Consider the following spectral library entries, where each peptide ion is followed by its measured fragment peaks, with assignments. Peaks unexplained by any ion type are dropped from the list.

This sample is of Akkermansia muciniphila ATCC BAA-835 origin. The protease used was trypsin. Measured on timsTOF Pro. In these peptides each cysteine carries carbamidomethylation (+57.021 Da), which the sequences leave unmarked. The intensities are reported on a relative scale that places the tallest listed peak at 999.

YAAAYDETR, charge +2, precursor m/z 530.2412
207.113 103 a2
258.154 16 y2-H2O
276.165 28 y2
306.144 156 b3
377.183 78 b4
405.208 93 y3
520.234 275 y4
521.727 63 parent-NH3++
540.243 19 b5
666.264 12 y5-NH3
683.296 611 y5
736.327 22 y6-H2O
737.301 17 y6-NH3
754.333 560 y6
825.369 999 y7
896.408 365 y8
Chance of being right: 99%